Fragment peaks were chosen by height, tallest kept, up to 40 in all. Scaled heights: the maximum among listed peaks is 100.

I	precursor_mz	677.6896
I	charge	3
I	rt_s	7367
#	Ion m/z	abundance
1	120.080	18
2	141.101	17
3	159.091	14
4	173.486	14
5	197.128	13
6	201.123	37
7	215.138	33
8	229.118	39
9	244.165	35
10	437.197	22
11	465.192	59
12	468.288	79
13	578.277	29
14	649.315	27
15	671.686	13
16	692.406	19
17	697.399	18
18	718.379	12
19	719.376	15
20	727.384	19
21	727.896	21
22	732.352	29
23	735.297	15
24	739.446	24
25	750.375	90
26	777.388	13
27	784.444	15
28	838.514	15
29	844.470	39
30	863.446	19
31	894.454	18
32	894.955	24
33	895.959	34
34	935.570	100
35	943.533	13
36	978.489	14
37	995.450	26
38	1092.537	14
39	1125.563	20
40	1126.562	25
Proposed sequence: C(+39.99)LAHLATMGGTPVERPLPK
Confidence: favoured, 70%
Neutral mass: 2030.047 Da
Peak identities: [(197.13, "internal PV"), (201.12, "internal VE-28"), (229.12, "internal VE"), (244.17, "y2"), (437.20, "a4"), (465.19, "b4"), (468.29, "y8^2"), (578.28, "b5"), (649.32, "b6"), (671.69, "p-18^3"), (692.41, "internal PVERPL"), (732.35, "b7-18"), (739.45, "y6"), (838.51, "y7"), (894.45, "b17^2"), (894.96, "b17^2 13C"), (935.57, "y8"), (995.45, "b10")]

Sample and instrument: Sample source (organism): Mus musculus. Proteolytic enzyme: trypsin. Instrument and fragmentation method: Orbitrap Fusion Lumos, HCD.